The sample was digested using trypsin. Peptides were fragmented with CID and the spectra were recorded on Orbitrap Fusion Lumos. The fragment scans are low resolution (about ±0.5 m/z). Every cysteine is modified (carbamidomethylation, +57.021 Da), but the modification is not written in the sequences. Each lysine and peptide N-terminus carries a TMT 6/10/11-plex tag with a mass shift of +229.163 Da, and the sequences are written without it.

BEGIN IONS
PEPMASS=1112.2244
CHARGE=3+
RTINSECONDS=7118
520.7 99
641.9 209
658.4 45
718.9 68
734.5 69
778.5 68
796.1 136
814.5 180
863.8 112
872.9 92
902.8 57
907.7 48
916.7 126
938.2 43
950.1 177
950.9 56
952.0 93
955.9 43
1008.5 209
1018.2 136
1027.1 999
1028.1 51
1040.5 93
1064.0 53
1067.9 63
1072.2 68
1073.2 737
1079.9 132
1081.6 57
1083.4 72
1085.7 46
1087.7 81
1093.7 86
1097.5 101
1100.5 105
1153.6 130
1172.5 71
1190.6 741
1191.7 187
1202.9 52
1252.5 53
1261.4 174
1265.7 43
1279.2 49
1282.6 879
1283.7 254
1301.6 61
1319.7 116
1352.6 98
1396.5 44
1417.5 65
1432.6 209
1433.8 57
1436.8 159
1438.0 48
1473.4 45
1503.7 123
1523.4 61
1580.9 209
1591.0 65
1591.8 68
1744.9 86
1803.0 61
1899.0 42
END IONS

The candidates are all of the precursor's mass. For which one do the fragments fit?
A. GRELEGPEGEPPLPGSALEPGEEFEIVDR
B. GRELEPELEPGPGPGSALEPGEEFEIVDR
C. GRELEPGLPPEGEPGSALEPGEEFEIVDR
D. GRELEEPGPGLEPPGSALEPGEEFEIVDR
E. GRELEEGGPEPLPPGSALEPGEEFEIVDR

Which one? B, GRELEPELEPGPGPGSALEPGEEFEIVDR. b and y ions matched in the spectrum: 26 for A, 33 for B, 24 for C, 26 for D and 25 for E.

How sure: 99%
Ions assigned:
* 520.7 = b7++
* 641.9 = b9++
* 718.9 = b11++
* 778.5 = y6
* 796.1 = y14++ or b13++
* 814.5 = b5
* 872.9 = y16++ or b15++
* 916.7 = b16++
* 950.1 = y18++
* 952.0 = b17++
* 1008.5 = b18++
* 1018.2 = y20-H2O++
* 1027.1 = y20++
* 1040.5 = b7
* 1073.2 = b19++
* 1093.7 = y9
* 1153.6 = b8
* 1172.5 = y10-H2O
* 1190.6 = y10
* 1191.7 = y10 isotope
* 1261.4 = y24++
* 1265.7 = b9-NH3
* 1279.2 = b23++
* 1282.6 = b9
* 1283.7 = b9 isotope
* 1301.6 = y11-H2O
* 1319.7 = y11
* 1352.6 = b24++
* 1417.5 = b25++
* 1432.6 = y12
* 1433.8 = y12 isotope
* 1436.8 = b11
* 1438.0 = b11 isotope
* 1503.7 = y13
* 1523.4 = b27++
* 1580.9 = b28++
* 1744.9 = b15 or y16
* 1899.0 = y18